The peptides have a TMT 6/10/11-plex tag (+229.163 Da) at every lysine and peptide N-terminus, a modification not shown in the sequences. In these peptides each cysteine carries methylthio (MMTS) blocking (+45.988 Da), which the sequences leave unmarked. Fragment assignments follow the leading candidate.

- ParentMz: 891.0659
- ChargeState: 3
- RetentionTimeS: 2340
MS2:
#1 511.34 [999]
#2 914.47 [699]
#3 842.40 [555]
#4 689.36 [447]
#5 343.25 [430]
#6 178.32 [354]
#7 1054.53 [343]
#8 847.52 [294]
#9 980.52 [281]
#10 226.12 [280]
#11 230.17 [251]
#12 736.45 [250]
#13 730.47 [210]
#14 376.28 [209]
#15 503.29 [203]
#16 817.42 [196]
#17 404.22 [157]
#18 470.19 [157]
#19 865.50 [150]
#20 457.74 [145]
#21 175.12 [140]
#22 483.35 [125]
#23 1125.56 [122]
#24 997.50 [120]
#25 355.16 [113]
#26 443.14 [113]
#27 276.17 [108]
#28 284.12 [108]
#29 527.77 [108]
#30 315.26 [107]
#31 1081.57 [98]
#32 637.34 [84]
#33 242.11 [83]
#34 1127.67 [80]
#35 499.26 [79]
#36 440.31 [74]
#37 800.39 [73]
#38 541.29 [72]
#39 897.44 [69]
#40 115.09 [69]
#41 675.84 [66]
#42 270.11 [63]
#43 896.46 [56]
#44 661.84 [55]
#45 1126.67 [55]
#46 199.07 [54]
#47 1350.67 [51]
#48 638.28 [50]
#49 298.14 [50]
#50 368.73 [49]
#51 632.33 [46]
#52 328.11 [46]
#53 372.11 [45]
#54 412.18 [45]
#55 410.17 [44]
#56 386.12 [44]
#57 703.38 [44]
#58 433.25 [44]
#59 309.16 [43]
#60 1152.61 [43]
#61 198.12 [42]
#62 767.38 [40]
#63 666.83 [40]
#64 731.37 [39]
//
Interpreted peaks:
m/z 175.12: y1
m/z 198.12: internal PQ-CO
m/z 226.12: internal PQ
m/z 230.17: cleaved tag
m/z 276.17: y2
m/z 315.26: a1
m/z 343.25: b1
m/z 355.16: internal PQE
m/z 404.22: y3
m/z 412.18: internal PQGE
m/z 440.31: b2
m/z 457.74: y8++
m/z 470.19: internal PQED
m/z 483.35: a3
m/z 499.26: y9-H3PO4++
m/z 503.29: y4
m/z 511.34: b3
m/z 527.77: y10-H3PO4++
m/z 632.33: y5
m/z 638.28: internal PAPQED
m/z 689.36: y6
m/z 736.45: b5
m/z 800.39: y7-NH3
m/z 817.42: y7
m/z 865.50: b6
m/z 896.46: y8-H2O
m/z 897.44: y8-NH3
m/z 914.47: y8
m/z 980.52: b7
m/z 997.50: y9-H3PO4
m/z 1054.53: y10-H3PO4
m/z 1081.57: b8
m/z 1125.56: y11-H3PO4
m/z 1152.61: b9
m/z 1350.67: b11-H3PO4
Likeliest peptide: LPAPQEDTAS(+79.97)EAGT(+79.97)PQGEVQTR
ID confidence: very strong, 99%
Mods: phosphorylation on S10 and phosphorylation on T14; Chemical formula: C102[13C]4H174N29[15N]O46P2; Calculated mass: 2670.1778 Da; Error: -0.7 ppm; Cleavages seen: 16 of 21; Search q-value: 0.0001; Source protein: RNA-binding protein Raly (Raly, Q64012); Position in protein: 261-282; Observed mass: 2670.176 Da; Residues whose order the peaks leave open: P4-Q5, S10-T14

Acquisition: The sample is from Mus musculus. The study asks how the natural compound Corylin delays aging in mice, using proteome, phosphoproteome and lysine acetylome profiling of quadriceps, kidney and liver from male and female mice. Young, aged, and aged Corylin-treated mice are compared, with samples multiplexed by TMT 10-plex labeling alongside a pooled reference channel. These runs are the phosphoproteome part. Conditions of this sample: strain: C57BL/6J; material: quadriceps muscle; extract: TiO2 phosphopeptide enrichment (acetyl-lysine flow-through); sex: male; mixed groups: young, aged, aged + Corylin, pooled reference. The proteins had been digested by trypsin. The experiment used Orbitrap Fusion Lumos as its mass spectrometer.